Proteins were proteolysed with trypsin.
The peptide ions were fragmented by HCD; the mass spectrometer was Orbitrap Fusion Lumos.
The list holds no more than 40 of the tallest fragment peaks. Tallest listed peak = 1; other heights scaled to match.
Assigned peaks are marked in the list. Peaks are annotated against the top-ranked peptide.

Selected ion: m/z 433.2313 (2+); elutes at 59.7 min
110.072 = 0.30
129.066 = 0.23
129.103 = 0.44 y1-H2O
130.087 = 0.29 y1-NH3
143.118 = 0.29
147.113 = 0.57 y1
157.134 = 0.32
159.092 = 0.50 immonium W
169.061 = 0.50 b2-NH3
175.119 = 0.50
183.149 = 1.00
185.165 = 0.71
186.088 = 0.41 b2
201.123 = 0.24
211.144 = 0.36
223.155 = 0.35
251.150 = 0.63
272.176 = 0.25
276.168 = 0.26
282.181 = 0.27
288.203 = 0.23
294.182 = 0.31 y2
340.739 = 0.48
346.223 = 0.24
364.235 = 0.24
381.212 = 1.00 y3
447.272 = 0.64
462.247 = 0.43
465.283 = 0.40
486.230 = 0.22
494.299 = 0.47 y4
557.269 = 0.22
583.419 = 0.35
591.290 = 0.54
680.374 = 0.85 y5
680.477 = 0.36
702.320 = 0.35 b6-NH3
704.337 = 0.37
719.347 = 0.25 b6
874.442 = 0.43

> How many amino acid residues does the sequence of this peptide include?
Residues: 7.

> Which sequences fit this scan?
GQWISFK, probability 99%
Probable second peptide in the scan: VLPIAVFAHDSK (3+), giving 486.23 is y4; 557.27 is y5; 704.34 is y6; 874.44 is y8